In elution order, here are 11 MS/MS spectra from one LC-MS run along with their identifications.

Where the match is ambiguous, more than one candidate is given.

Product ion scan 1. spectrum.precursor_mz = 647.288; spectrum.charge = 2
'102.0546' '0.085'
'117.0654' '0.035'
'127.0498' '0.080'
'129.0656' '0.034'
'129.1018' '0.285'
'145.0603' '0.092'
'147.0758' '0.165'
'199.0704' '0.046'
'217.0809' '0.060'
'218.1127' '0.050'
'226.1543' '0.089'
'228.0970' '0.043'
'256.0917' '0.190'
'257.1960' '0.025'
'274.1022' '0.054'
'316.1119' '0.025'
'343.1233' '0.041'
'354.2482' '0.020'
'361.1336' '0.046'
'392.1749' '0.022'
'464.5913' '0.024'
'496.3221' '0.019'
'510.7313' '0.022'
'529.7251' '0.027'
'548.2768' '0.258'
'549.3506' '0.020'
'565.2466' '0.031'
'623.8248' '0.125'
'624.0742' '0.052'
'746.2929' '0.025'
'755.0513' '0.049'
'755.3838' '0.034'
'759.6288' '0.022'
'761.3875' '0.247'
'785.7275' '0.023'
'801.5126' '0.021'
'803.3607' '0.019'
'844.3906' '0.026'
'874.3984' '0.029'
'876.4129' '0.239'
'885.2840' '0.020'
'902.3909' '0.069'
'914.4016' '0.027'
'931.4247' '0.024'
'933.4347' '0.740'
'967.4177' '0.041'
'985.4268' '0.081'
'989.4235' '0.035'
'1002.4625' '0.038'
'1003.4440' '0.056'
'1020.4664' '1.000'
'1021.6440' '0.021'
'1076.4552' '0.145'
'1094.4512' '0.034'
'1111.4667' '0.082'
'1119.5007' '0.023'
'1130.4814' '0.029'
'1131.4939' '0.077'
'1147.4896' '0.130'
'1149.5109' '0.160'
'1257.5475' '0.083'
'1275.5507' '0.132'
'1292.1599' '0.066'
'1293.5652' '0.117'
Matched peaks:
1020.47 → y11
933.43 → y10
548.28 → y6
761.39 → y8
876.41 → y9
256.09 → b3-H2O
147.08 → y2
1149.51 → y12
1076.46 → b11
1147.49 → b12
1293.57 → precursor
145.06 → b2
102.05 → immonium E
127.05 → b2-H2O
1131.49 → y12-H2O
902.39 → b9
217.08 → int SE
1003.44 → y11-NH3
274.10 → b3
218.11 → y3
199.07 → int SE-H2O
361.13 → b4
343.12 → b4-H2O
1002.46 → y11-H2O
117.07 → a2
989.42 → b10
129.07 → y2-H2O
565.25 → b12-H2O 2+
874.40 → a9
529.73 → b11-H2O 2+
746.29 → b8
1119.50 → a12
510.73 → y11 2+
392.17 → y5
Possible sequences:
  GSESGDNVRSSAGA	0.99

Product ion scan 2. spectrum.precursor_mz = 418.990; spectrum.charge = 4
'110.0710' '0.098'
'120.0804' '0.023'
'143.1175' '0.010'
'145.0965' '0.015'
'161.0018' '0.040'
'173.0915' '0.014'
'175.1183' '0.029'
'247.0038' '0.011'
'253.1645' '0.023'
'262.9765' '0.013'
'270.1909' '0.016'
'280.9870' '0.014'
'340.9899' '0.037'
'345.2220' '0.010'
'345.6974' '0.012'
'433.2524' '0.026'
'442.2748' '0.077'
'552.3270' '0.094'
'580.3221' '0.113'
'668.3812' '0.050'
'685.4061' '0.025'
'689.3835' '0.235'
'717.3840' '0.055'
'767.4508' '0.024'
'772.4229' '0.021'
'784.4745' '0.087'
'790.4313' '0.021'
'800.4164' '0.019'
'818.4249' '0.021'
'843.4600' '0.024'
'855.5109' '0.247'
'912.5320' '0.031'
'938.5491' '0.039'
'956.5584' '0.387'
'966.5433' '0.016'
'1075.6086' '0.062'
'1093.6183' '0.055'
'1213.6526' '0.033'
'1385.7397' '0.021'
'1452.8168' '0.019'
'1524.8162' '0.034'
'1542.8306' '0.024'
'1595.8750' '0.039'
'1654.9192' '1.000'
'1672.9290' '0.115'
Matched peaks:
956.56 → y9
855.51 → y8
689.38 → a5
1672.93 → precursor
580.32 → b4
110.07 → immonium H
552.33 → a4
784.47 → y7
442.27 → y4
1075.61 → y10-H2O
717.38 → b5
1093.62 → y10
668.38 → y6-NH3
938.55 → y9-H2O
1213.65 → b10-H2O
175.12 → y1
433.25 → b3
685.41 → y6
1542.83 → y13-NH3
767.45 → y7-NH3
120.08 → immonium F
253.16 → b2-NH3
818.42 → b6
790.43 → a6
1385.74 → b12
800.42 → b6-H2O
270.19 → b2
145.10 → int TA-CO
173.09 → int TA
345.22 → y3
Possible sequences:
  LRYFHTAVSRPGLR	0.99

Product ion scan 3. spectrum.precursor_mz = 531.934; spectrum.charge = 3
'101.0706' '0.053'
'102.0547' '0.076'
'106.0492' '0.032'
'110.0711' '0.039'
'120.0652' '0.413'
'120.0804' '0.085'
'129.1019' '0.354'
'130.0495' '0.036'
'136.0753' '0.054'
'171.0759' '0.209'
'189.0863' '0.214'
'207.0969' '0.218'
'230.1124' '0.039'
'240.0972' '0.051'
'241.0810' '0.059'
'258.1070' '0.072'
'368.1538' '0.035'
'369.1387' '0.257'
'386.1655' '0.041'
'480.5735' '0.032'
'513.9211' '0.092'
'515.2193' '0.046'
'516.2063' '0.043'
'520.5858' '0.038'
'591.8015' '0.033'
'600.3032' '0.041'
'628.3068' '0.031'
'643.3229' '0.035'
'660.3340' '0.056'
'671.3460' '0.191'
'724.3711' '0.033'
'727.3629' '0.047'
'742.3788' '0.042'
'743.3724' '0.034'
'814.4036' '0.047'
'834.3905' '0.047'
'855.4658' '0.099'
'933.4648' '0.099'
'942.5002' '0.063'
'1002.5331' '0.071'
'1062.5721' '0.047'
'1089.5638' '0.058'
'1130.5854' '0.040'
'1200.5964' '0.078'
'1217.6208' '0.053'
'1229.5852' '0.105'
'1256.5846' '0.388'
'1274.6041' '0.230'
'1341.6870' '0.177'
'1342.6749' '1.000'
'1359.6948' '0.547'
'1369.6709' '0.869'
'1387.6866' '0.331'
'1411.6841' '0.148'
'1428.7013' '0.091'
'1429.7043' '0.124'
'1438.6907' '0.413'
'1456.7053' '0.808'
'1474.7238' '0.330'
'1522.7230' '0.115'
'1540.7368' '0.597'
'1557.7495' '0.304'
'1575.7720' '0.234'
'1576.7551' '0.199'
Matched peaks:
1369.67 → b12-H2O
1456.71 → b13-H2O
1359.69 → a12
120.07 → y1
1256.58 → b11-H2O
1387.69 → b12
1474.72 → b13
369.14 → b3-NH3
1274.60 → b11
207.10 → y2
189.09 → y2-H2O
933.46 → y9
120.08 → immonium F
102.05 → y1-H2O
258.11 → b2
241.08 → b2-NH3
660.33 → y12-NH3 2+
101.07 → a1
240.10 → b2-H2O
834.39 → y8
515.22 → b4-H2O
516.21 → b4-NH3
742.38 → b6-H2O
386.17 → b3
230.11 → a2
368.15 → b3-H2O
643.32 → b5-H2O
743.37 → b6-NH3
Possible sequences:
  QEQFKVDREGGLST	0.99

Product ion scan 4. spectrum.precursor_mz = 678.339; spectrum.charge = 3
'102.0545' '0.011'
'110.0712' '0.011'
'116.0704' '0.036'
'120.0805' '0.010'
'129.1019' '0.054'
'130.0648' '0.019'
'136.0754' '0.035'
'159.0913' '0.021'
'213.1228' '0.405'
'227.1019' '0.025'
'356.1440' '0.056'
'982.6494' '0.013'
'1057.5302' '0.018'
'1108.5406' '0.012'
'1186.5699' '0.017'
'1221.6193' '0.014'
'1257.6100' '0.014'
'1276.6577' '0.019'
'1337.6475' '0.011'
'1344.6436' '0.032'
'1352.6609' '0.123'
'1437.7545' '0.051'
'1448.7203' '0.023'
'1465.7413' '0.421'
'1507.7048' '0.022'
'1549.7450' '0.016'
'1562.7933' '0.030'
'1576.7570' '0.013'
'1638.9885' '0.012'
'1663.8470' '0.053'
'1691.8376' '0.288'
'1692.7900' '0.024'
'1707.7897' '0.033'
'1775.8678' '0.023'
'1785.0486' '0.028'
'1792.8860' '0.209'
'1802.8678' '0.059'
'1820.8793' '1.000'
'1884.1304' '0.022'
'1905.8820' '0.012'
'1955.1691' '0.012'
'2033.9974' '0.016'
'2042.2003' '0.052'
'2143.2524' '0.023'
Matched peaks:
1820.88 → b16
1465.74 → b13
213.12 → y2
1691.84 → b15
1792.89 → a16
1352.66 → b12
1802.87 → b16-H2O
356.14 → int PEE
1663.85 → a15
1437.75 → a13
116.07 → y1
136.08 → immonium Y
1562.79 → b14
227.10 → int PE
1448.72 → b13-NH3
1221.62 → b11
1108.54 → b10
102.05 → immonium E
Possible sequences:
  KGQYSAETSRLMLPEEPP	0.90

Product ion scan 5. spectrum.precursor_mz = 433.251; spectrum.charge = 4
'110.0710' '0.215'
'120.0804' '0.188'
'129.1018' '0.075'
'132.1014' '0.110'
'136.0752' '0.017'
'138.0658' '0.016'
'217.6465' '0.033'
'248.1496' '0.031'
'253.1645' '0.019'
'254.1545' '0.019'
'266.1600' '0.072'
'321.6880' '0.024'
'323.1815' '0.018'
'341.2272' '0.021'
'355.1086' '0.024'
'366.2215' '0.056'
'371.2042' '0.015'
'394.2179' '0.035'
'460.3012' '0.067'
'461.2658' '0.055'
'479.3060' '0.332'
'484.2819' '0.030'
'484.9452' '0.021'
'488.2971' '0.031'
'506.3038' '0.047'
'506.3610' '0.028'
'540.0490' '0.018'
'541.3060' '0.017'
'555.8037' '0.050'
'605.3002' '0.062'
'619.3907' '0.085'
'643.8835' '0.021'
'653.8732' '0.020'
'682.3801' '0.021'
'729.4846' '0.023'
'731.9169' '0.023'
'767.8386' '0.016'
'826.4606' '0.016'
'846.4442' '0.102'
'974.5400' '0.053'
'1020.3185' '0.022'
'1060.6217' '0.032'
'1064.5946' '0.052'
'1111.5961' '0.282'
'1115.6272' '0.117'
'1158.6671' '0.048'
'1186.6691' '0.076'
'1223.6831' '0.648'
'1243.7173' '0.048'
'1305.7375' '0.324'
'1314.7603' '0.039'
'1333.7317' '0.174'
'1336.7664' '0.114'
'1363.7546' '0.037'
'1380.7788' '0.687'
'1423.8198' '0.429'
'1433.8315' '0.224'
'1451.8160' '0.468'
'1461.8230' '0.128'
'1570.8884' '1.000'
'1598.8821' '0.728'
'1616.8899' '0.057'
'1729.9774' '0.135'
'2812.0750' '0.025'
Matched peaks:
1570.89 → a14
1598.88 → b14
1380.78 → b12
1223.68 → y10
1451.82 → b13
1423.82 → a13
1111.60 → b10
110.07 → immonium H
120.08 → immonium F
1729.98 → precursor
1336.77 → y11
132.10 → y1
619.39 → y5
266.16 → b2
366.22 → a4
506.30 → y4
1363.75 → b12-NH3
394.22 → b4
1060.62 → y9
488.30 → y4-H2O
248.15 → b2-H2O
341.23 → int LRA
682.38 → b12-NH3 2+
254.15 → b5 2+
323.18 → b3
136.08 → immonium Y
826.46 → b7
371.20 → b10 3+
Possible sequences:
  HKGALYRIGDLRAFL	0.99

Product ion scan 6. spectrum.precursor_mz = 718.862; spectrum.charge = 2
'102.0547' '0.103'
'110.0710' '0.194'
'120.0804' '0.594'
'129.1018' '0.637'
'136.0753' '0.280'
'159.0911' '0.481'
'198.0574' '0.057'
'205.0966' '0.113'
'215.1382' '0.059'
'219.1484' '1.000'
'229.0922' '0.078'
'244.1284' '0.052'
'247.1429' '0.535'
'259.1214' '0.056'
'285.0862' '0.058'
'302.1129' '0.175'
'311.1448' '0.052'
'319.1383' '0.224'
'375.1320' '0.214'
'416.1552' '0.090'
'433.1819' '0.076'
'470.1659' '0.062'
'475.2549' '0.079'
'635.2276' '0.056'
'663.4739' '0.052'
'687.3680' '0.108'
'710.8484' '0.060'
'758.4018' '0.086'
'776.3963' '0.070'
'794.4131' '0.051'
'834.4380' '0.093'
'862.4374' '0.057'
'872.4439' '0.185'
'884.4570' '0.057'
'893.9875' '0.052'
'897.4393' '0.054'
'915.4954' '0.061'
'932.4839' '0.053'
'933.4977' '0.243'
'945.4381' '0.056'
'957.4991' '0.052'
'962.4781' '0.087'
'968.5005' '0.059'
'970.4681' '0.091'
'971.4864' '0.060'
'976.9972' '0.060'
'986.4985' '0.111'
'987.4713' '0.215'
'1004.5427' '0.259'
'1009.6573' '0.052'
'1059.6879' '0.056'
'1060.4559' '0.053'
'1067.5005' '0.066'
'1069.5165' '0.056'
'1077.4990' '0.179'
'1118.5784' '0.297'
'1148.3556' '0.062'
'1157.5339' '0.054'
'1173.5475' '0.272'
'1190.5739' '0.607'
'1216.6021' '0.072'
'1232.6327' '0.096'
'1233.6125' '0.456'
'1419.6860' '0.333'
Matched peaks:
219.15 → a2
1190.57 → y11
120.08 → immonium F
247.14 → b2
159.09 → immonium W
1118.58 → b11
1173.55 → y11-NH3
1004.54 → b10
933.50 → b9
319.14 → y2
1077.50 → y10
302.11 → y2-NH3
205.10 → y1
1232.63 → b12
834.44 → b8
416.16 → y3-NH3
962.48 → y9
475.25 → b4
229.09 → int NN
433.18 → y3
915.50 → b9-H2O
945.44 → y9-NH3
1060.46 → y10-NH3
244.13 → int DK
Possible sequences:
  FVLDKSGSVANNW	0.99

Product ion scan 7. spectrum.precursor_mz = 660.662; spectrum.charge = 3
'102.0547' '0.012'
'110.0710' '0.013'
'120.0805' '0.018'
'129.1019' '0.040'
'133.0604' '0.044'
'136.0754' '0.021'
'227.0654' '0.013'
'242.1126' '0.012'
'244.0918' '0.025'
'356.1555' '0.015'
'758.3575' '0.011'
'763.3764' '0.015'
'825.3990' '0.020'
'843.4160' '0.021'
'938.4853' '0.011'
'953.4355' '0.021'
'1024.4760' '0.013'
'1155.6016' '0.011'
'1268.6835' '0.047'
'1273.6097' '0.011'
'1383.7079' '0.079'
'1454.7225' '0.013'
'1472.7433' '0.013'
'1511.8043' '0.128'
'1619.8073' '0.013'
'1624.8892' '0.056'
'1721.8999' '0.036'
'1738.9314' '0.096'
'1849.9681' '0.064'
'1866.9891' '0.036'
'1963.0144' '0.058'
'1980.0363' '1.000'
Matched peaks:
1383.71 → b12-H2O
133.06 → y1
244.09 → y2-H2O
843.42 → b7
953.44 → y8
825.40 → b7-H2O
120.08 → immonium F
1454.72 → b13-H2O
1472.74 → b13
1024.48 → y9
1619.81 → b14
102.05 → a1
1273.61 → b11
938.49 → b8-H2O
Possible sequences:
  EQQKLESIADMKAFVEN	0.90

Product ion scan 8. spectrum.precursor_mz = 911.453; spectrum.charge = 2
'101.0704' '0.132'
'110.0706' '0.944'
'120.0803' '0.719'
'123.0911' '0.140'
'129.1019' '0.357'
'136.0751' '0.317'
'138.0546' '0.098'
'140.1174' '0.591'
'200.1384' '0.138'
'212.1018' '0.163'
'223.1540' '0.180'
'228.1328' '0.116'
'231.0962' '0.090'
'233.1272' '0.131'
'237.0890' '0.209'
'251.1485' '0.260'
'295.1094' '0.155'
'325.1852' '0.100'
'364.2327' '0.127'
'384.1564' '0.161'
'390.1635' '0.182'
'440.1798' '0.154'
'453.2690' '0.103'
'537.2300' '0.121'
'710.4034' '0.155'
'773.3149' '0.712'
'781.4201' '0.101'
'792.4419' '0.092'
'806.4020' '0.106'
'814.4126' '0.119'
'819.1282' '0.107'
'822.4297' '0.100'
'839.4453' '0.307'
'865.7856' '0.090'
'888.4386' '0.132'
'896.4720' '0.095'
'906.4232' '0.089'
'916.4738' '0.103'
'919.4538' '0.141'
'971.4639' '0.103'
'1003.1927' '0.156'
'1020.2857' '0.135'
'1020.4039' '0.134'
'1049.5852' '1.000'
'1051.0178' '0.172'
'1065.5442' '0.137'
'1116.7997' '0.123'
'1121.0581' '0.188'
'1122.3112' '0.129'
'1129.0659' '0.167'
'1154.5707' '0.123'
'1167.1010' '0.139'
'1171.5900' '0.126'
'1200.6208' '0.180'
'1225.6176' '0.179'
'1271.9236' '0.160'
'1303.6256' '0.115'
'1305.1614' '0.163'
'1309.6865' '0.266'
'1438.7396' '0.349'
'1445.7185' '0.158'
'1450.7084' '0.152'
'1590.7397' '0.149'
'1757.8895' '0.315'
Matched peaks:
1049.59 → b9
120.08 → immonium F
773.31 → y6
1438.74 → b12
136.08 → immonium Y
839.45 → b7
1309.69 → b11
237.09 → y2
390.16 → int PYE
384.16 → y3
710.40 → b6
440.18 → int YEF
919.45 → y8-CH4SO
537.23 → int PYEF
453.27 → int PELL
Possible sequences:
  KEPELLEPIPYEFM[+15.9949]A	0.90

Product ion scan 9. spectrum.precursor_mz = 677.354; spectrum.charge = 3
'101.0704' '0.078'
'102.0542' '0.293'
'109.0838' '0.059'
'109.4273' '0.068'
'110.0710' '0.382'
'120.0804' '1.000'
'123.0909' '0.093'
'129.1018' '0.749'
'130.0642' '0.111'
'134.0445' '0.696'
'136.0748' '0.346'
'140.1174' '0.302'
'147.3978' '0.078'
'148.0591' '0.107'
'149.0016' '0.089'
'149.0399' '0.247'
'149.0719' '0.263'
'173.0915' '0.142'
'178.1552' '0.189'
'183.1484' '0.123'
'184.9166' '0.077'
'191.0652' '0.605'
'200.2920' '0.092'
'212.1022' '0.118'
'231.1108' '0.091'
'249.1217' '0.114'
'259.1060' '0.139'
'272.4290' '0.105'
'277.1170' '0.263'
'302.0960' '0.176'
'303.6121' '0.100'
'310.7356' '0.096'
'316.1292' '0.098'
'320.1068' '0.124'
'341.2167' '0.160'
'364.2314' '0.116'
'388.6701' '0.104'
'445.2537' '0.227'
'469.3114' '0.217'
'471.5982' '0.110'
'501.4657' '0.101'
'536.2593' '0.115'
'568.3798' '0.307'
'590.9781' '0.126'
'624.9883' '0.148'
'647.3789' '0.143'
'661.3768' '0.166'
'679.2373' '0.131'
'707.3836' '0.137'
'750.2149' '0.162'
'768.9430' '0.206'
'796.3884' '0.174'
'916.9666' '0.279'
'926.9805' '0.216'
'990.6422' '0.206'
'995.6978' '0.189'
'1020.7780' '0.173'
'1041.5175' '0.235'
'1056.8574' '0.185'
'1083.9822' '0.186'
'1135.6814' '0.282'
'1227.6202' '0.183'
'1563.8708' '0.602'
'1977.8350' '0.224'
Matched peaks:
120.08 → immonium F
134.04 → y1
191.07 → y2
1563.87 → b13
136.07 → immonium Y
568.38 → b5
102.05 → immonium E
469.31 → b4
302.10 → y3-H2O
661.38 → b11 2+
341.22 → int VQI
320.11 → y3
101.07 → immonium Q
Possible sequences:
  KVQIVSIKDYFLEFEGD	0.90

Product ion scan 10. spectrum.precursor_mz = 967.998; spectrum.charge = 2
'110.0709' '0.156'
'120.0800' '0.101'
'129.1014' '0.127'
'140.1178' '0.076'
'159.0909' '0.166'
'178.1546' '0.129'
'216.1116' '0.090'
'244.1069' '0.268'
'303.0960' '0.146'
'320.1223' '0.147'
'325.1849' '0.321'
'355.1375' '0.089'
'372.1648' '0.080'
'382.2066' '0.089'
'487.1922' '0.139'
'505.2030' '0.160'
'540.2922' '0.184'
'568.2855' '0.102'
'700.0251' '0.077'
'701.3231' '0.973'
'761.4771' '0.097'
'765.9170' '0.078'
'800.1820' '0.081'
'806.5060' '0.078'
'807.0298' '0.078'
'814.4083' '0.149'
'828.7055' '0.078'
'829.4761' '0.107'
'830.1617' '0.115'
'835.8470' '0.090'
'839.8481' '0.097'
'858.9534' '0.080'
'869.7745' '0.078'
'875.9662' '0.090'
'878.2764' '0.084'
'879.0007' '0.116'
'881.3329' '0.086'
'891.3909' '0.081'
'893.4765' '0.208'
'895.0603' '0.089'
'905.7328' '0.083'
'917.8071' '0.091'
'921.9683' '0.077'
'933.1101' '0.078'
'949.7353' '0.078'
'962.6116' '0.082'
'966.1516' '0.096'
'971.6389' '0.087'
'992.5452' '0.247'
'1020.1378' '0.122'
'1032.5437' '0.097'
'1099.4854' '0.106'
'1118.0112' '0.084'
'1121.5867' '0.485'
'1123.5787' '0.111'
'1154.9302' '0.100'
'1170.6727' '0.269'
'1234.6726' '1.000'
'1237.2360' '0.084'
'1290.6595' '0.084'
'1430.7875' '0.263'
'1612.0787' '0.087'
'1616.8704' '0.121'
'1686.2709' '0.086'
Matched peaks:
1234.67 → b10
701.32 → y6
1121.59 → b9
325.18 → int PVQ
1170.67 → b10-CH4SO
244.11 → int GW
1430.79 → b12
992.55 → b8
893.48 → b7
159.09 → immonium W
505.20 → y4
814.41 → y7
320.12 → y2
487.19 → y4-H2O
1123.58 → y10-H2O
829.48 → b7-CH4SO
568.29 → int PVQGW
216.11 → int GW-CO
382.21 → int PVQG
372.16 → int QGW
Possible sequences:
  LKEYLM[+15.9949]VVEIPVQGWD	0.90

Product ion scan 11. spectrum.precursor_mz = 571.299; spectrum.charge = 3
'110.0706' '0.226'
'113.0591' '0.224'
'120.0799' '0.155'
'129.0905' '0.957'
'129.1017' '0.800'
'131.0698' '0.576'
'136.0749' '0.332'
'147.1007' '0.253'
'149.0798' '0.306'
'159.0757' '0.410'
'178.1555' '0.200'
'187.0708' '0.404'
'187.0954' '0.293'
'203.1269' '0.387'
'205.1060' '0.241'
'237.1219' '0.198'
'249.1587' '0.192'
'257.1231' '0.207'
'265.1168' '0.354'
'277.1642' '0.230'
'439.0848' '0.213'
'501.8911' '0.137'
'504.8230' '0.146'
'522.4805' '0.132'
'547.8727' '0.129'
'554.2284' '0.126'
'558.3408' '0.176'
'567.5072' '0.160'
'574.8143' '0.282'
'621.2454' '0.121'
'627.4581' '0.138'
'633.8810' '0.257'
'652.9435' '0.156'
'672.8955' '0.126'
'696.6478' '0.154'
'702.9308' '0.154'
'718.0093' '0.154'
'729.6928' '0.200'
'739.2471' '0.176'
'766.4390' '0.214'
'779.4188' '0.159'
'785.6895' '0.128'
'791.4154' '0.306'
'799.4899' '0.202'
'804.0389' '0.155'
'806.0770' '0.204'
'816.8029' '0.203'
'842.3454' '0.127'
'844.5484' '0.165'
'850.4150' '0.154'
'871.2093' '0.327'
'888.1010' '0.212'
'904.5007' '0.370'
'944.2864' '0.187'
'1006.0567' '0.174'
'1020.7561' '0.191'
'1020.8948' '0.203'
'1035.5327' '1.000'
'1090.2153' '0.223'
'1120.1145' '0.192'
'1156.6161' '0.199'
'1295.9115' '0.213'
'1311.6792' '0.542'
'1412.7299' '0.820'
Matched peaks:
1035.53 → y9
1412.73 → y12
1311.68 → y11
159.08 → a2
187.07 → b2
904.50 → y8
136.07 → immonium Y
791.42 → y7
574.81 → y10 2+
110.07 → immonium H
257.12 → y2
Possible sequences:
  DALTYIMLANHLVHT	0.99

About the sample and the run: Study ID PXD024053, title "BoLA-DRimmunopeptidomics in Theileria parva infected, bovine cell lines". Species of origin: Bos taurus. Immunopeptidomics of Theileria parva-infected bovine lymphocyte cell lines with defined BoLA genotypes, to identify parasite peptides presented by BoLA-I and BoLA-DR as candidate T-cell antigens. These runs hold BoLA-DR (ILA-21) eluted peptides from individual cell lines, split into pooled odd and even HPLC fractions. The peptides were analyzed without enzymatic digestion.